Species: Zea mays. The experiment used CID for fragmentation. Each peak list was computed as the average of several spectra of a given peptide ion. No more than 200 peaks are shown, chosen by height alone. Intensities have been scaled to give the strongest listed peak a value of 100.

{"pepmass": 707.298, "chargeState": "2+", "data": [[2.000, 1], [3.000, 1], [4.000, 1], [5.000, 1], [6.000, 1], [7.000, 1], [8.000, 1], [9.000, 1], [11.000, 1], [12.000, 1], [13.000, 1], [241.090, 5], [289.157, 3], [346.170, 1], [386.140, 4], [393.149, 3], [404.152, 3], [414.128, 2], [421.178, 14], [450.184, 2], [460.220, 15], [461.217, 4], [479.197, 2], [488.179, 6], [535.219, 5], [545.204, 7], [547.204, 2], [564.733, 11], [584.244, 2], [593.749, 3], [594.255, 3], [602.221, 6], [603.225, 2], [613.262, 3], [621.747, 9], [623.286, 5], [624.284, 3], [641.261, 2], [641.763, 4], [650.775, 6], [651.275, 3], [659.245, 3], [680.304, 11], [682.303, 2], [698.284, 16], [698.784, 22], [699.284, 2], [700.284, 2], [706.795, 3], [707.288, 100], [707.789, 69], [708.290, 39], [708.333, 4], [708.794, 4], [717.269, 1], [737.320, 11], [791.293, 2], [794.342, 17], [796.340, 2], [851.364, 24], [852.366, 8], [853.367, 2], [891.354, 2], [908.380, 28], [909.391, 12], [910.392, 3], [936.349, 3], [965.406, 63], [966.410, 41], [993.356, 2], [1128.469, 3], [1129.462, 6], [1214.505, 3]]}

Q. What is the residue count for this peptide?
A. Peptide length = 18 residues.

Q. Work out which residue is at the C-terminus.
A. Arginine, R.

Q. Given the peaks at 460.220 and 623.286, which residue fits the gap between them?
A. The spacing of 163.066 matches tyrosine (Y), whose residue mass is 163.063.

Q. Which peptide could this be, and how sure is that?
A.
* GGGGGYGGGGGGYGGGNR | 0.99

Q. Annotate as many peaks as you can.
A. y2 at 289.157, y5 at 460.220, y6 at 623.286, y7 at 680.304, y8 at 737.320, y9 at 794.342, y10 at 851.364, y11 at 908.380, y12 at 965.406, y13 at 1128.469, y13^2 at 564.733, y15^2 at 621.747, b12 at 791.293, y11-17 at 891.354, y16-17^2 at 641.763, b7-18 at 488.179, b8-18 at 545.204, b9-18 at 602.221, b10-18 at 659.245, b13-18 at 936.349, b14-18 at 993.356, prec-18^2 at 698.284, prec-17^2 at 698.784, prec^2 at 707.288, y5 iso1 at 461.217, b9-18 iso1 at 603.225, y6 iso1 at 624.284, prec-17^2 iso1 at 699.284, prec^2 iso1 at 707.789, prec^2 iso2 at 708.290, prec^2 iso3 at 708.794, y10 iso1 at 852.366, y10 iso2 at 853.367, y11 iso1 at 909.391, y11 iso2 at 910.392, y12 iso1 at 966.410

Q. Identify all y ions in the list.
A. y2, y5, y6, y7, y8, y9, y10, y11, y12, y13 and y15.